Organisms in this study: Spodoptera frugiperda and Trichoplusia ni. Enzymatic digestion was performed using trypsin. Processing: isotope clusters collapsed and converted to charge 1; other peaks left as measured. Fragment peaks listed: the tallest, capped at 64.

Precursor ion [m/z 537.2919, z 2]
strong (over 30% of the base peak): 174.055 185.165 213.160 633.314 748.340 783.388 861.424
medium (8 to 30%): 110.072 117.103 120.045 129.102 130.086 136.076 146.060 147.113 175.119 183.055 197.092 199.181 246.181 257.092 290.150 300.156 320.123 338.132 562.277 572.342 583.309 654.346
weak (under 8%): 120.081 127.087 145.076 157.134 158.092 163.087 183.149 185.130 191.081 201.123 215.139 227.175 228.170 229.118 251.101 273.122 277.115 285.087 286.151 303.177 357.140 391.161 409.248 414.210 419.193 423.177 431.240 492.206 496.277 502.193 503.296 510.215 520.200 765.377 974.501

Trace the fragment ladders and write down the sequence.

The precursor's neutral mass is 1072.569 Da, given m/z 537.2919 and charge 2+.

y series | from C-terminus | start H2O + H+ (19.018):
y1 175.119: +156.101 = R
y2 303.177: +128.058 = Q
y3 431.240: +128.063 = Q
y4 562.277: +131.037 = M
y5 633.314: +71.037 = A
y6 748.340: +115.026 = D
y7 861.424: +113.084 = L/I
y8 974.501: +113.077 = L/I
Step from the final y ion to the whole peptide (MH+): 99.08 = V

Spectrum assigned to VIIDAMQQR (calc. 1072.570 Da). These steps cannot tell L from I.

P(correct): 99%
Peak annotations:
mz,ion
158.092,y1-NH3
175.119,y1
185.165,a2
199.181,internal II-CO
201.123,internal ID-CO
213.160,b2
227.175,internal II
229.118,internal ID
286.151,y2-NH3
300.156,internal IDA
303.177,y2
414.210,y3-NH3
431.240,y3
562.277,y4
633.314,y5
748.340,y6
861.424,y7
974.501,y8